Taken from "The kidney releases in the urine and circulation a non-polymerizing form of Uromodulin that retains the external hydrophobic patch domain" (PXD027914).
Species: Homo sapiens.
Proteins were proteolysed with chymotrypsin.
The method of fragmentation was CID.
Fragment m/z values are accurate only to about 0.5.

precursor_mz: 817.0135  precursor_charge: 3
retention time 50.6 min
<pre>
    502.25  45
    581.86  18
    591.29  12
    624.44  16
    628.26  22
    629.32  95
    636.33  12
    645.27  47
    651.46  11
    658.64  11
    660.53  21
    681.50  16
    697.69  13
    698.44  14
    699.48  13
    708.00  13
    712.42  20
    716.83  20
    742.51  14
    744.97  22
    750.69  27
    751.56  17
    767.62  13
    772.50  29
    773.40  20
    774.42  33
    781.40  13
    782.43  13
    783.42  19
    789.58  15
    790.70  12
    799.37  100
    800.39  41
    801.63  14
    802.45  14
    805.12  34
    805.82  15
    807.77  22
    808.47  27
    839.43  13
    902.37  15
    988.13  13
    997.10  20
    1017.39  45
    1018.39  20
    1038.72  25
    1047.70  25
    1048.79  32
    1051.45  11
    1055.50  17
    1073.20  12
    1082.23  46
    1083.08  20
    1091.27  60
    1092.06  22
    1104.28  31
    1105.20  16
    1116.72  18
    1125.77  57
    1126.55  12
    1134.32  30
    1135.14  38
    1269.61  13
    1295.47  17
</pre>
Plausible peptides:
- ELSSDRLNC[+57.0215]EDIDEC[+57.0215]RTSSY | 99%
Chemical formula: C96H153N29O42S2
Mass error: +0.7 ppm
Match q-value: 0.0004
Taxon: Homo sapiens
Order taken from the database: E1-L2, S3-D11, E14-R16
Peak annotations:
902.37	y7+
1017.39	y8+
1104.28	y18++
660.53	b11++
716.83	b12++
774.42	b13++
997.10	b16++
1047.70	b17++
1091.27	b18++
1134.32	b19++
783.42	b7-H2O+
651.46	b11-H2O++
1018.39	y8+ iso1